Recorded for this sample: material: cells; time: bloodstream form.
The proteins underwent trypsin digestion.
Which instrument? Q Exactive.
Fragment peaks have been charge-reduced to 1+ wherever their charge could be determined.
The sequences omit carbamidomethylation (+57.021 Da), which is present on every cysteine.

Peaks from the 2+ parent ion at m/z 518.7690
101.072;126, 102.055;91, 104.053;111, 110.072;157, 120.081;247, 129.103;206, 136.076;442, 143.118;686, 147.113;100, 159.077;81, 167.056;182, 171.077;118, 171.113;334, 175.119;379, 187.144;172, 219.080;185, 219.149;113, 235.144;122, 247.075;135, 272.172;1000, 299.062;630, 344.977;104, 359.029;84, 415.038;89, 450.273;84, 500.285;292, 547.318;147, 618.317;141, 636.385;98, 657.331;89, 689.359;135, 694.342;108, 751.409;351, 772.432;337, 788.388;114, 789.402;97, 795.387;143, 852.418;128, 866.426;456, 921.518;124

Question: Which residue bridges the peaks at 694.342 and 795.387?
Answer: A residue mass of 101.048, that of threonine (T), matches the observed gap of 101.045.

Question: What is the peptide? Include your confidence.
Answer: AVATEDGFVK
Est. probability: 0.99

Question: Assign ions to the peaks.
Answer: a2 = 143.118 | y8 = 866.426 | b2 = 171.113 | F immonium = 120.081 | y1-H2O = 129.103 | y7 = 795.387 | y6 = 694.342 | y1 = 147.113 | E immonium = 102.055 | y4 = 450.273

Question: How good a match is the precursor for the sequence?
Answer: Calculated m/z 518.7691 implies an error of -0.2 ppm.

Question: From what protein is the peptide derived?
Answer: Dihydrolipoyl dehydrogenase (Q04933), residues 402 to 411.

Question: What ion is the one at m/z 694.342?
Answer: The peak at m/z 694.342 is y6: the last 6 residues (EDGFVK), charge 1+.

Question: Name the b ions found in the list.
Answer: b2.